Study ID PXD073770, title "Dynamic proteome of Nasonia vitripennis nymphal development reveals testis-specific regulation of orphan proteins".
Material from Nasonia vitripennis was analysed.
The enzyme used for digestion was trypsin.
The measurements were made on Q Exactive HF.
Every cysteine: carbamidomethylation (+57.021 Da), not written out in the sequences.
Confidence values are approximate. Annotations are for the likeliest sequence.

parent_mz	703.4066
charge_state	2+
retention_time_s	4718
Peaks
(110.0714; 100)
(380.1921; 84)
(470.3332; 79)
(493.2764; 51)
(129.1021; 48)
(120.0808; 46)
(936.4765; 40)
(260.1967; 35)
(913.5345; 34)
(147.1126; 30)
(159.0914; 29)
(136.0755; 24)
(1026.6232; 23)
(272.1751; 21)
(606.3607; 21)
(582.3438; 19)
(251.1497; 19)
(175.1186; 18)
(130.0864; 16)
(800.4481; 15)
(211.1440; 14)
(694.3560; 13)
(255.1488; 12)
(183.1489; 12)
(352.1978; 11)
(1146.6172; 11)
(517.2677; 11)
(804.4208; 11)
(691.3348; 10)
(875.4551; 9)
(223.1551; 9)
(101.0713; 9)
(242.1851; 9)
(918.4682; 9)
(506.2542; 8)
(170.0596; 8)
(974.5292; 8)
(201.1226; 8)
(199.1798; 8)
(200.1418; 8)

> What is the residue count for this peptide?
The peptide is 12 residues long.

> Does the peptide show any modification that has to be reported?
Yes. Mods: acetylation on the N-terminus.

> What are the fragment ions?
y(1) at 147.1126, y(2) at 260.1967, y(4) at 470.3332, y(7) at 800.4481, y(8) at 913.5345, y(9) at 1026.6232, y(10)++ at 582.3438, b(3) at 380.1921, b(4) at 493.2764, b(5) at 606.3607, b(8) at 936.4765, b(9)++ at 517.2677, b(10) at 1146.6172, y(1)-H2O at 129.1021, y(1)-NH3 at 130.0864, y(2)-H2O at 242.1851, b(7)-NH3 at 804.4208, b(8)-H2O at 918.4682, a(3) at 352.1978, int. PI-CO at 183.1489, int. PI at 211.1440, int. IH-CO at 223.1551, int. IH at 251.1497, H immonium at 110.0714

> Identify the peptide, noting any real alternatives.
  [Acetyl]-SIHLLNTDPILK: almost certain

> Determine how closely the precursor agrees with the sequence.
Since the calculated m/z is 703.4061, the error works out to +0.7 ppm.